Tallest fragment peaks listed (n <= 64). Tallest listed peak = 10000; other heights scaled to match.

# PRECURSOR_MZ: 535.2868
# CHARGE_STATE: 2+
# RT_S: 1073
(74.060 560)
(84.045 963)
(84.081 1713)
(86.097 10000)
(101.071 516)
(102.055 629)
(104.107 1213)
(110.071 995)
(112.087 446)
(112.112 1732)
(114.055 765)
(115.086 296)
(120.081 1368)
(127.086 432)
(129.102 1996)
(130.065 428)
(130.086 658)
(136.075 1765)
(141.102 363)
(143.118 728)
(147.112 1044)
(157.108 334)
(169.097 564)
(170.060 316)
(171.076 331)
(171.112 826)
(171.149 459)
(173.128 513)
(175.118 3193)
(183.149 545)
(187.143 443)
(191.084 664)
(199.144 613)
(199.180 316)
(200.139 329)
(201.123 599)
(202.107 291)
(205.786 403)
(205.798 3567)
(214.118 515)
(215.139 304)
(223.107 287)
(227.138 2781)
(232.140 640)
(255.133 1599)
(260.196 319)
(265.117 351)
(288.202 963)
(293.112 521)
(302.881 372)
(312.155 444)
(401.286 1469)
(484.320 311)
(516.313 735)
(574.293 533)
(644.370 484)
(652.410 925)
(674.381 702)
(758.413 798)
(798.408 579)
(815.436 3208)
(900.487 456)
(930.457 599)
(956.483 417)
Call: (+26)-LDGNQDLIR
Posterior probability: 85%
Other possibilities: none
Calculated mass: 1068.5564 Da; Matched intensity: 49%; Bonds covered: 8 of 8; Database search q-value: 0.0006; Residues whose order the peaks leave open: none
Peak identities: imm(Q-17) at 84.045 | imm(L/I) at 86.097 | imm(Q) at 101.071 | imm(R-17) at 112.087 | a1 at 112.112 | y1-18 at 157.108 | y1 at 175.118 | a2 at 227.138 | b2 at 255.133 | y2 at 288.202 | b3 at 312.155 | y3 at 401.286 | y4 at 516.313 | y5 at 644.370 | y6 at 758.413 | y7-17 at 798.408 | y7 at 815.436 | y8 at 930.457

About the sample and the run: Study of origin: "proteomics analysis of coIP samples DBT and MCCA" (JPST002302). The sample originates from Mus musculus. Sample conditions: treatment: anti-MCCA antibody pull-down. The sample was digested using trypsin. Fragment spectra were generated by HCD and measured on Q Exactive.